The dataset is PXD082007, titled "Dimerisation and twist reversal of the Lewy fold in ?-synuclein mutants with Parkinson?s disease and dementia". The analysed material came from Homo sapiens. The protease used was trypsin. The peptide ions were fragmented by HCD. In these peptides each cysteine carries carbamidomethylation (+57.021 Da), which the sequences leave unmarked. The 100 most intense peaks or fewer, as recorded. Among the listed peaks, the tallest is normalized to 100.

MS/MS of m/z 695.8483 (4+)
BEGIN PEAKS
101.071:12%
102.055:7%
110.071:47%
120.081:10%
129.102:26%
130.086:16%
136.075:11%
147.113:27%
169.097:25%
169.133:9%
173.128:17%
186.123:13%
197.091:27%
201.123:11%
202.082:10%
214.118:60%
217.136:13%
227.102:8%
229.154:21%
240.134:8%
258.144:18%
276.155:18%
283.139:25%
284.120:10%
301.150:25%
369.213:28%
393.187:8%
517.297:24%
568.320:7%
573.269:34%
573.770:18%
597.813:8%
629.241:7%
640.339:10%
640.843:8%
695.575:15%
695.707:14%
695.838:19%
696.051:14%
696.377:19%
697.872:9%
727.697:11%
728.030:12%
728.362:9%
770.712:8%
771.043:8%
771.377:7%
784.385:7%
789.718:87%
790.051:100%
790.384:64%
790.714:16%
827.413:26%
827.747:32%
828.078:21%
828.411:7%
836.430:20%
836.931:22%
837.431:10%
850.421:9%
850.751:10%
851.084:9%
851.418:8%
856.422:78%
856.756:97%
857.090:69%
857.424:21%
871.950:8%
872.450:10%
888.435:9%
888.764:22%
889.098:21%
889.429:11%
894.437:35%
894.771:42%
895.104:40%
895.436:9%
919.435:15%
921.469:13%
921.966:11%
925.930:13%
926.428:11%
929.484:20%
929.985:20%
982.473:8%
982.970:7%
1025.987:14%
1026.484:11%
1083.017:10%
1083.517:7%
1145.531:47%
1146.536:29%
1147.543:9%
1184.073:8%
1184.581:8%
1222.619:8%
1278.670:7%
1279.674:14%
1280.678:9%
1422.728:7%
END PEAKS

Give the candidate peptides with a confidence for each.
* VNSLGETAERLIQSHPESAEDLQEK, probability 99%

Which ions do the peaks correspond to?
147.113 is y1, 276.155 is y2, 517.297 is y4, 919.435 is y8, 1145.531 is y10, 573.269 is y10++, 727.697 is y19+++, 770.712 is y20+++, 1184.073 is y21++, 789.718 is y21+++, 827.413 is y22+++, 856.422 is y23+++, 894.437 is y24+++, 214.118 is b2, 301.150 is b3, 129.102 is y1-H2O, 130.086 is y1-NH3, 258.144 is y2-H2O, 197.091 is b2-NH3, 283.139 is b3-H2O, 284.120 is b3-NH3, 697.872 is b13-NH3++, 186.123 is a2, 173.128 is internal-SL-CO, 201.123 is internal-SL, 202.082 is internal-NS, 227.102 is internal-PE, 629.241 is internal-PESAED, 101.071 is Imm-Q, 102.055 is Imm-E, 110.071 is Imm-H, 573.770 is y10++ M+1, 728.030 is y19+++ M+1, 728.362 is y19+++ M+2, 771.043 is y20+++ M+1, 771.377 is y20+++ M+2, 790.051 is y21+++ M+1, 790.384 is y21+++ M+2, 790.714 is y21+++ M+3, 827.747 is y22+++ M+1, 828.078 is y22+++ M+2, 828.411 is y22+++ M+3, 856.756 is y23+++ M+1, 857.090 is y23+++ M+2, 857.424 is y23+++ M+3, 894.771 is y24+++ M+1, 895.104 is y24+++ M+2, 895.436 is y24+++ M+3, 1146.536 is y10 M+1, 1147.543 is y10 M+2, 1184.581 is y21++ M+1